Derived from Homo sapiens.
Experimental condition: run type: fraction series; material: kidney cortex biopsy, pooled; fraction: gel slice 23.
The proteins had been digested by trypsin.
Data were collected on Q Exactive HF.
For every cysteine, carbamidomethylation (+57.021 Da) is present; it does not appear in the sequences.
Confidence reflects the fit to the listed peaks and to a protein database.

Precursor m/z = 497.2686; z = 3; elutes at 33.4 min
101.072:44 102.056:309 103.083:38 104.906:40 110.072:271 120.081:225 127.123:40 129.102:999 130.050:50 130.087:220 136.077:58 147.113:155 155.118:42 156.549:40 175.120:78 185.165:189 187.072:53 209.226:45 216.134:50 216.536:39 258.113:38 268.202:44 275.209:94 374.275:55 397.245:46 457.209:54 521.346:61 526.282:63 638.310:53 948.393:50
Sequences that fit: {"[Delta:H(2)C(2)]-KLEEEGEQFVKK": "highly likely"}
Mods: an acetaldehyde adduct on the N-terminus
Calculated mass: 1488.7824 Da
Cleavages seen: 7 of 11
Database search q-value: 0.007
Taxon: Homo sapiens
Residues whose order the peaks leave open: E4-Q8
Assigned peaks: 101.07 [immonium Q], 102.06 [immonium E], 120.08 [immonium F], 127.12 [a1], 129.10 [y1-H2O], 130.09 [y1-NH3], 147.11 [y1], 155.12 [b1], 268.20 [b2], 275.21 [y2], 374.28 [y3], 397.25 [b3], 521.35 [y4], 638.31 [b5-NH3]